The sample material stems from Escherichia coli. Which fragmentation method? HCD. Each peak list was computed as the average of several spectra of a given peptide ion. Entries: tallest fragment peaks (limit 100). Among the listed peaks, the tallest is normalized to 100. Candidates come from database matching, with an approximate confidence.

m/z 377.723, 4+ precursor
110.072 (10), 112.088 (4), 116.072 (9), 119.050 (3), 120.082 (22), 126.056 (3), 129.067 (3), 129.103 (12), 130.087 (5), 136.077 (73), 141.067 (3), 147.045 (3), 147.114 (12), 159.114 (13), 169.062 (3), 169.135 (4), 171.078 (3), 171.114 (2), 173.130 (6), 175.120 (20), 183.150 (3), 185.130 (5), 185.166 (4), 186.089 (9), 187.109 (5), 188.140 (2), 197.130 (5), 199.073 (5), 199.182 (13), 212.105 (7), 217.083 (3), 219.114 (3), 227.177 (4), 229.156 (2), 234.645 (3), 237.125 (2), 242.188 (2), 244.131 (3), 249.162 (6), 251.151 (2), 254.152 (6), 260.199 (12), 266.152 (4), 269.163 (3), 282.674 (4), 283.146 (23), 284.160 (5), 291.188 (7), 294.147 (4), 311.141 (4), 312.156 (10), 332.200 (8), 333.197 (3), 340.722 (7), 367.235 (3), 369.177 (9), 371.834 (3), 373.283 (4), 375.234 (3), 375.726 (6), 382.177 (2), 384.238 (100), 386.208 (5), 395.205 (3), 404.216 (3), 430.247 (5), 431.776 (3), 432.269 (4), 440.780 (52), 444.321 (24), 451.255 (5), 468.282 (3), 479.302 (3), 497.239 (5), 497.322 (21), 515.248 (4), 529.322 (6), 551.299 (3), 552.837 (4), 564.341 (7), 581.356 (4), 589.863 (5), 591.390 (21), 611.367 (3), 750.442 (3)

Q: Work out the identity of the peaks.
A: 110.072: imm. H, 112.088: imm. R-NH3, 159.114: int. SV-CO, 171.114: int. IG, 175.120: y1, 186.089: int. GQ, 187.109: int. SV, 199.073: b2-H2O, 199.182: int. LI-CO, 217.083: b2, 227.177: int. LI, 234.645: y3(2+), 251.151: int. LH, 282.674: y4-NH3(2+), 291.188: y4(2+), 312.156: b3-H2O, 340.722: y5(2+), 369.177: b4-H2O, 375.234: y6-H2O(2+), 375.726: y6-NH3(2+), 384.238: y6(2+), 386.208: int. SIGQ, 431.776: y7-H2O(2+), 432.269: y7-NH3(2+), 440.780: y7(2+), 451.255: y3-NH3, 468.282: y3, 497.239: b5-H2O, 497.322: y8(2+), 515.248: b5, 552.837: y9-NH3(2+), 564.341: y4-NH3, 589.863: y10(2+), 750.442: y6-NH3

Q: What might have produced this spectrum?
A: ESIGQLISVLHRR (prob. 0.99)